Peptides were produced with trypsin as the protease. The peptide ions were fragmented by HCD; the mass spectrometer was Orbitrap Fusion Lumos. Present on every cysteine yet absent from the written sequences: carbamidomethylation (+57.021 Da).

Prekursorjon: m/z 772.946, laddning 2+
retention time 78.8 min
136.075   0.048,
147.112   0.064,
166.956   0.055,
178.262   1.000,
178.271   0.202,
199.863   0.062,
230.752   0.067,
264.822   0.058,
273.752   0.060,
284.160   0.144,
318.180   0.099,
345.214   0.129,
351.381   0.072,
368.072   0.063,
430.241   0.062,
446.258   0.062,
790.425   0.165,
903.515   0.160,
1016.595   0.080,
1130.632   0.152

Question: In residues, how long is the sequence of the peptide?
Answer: It contains 15 residues.

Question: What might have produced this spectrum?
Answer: STLLNILSGLSTPTK
Assignment confidence: firm

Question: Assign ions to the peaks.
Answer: 147.112: y1, 284.160: b3-18, 345.214: y3, 446.258: y4, 790.425: y8, 903.515: y9, 1016.595: y10, 1130.632: y11

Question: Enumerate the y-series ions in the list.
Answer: y1, y3, y4, y8, y9, y10 and y11.

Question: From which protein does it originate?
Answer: ATP binding cassette subfamily A member 8 (ABCA8, A0A096NU20, Papio anubis), residues 523 to 537.

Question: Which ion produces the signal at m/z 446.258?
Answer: It is y4 at m/z 446.258: the last 4 residues (TPTK), charge 1+.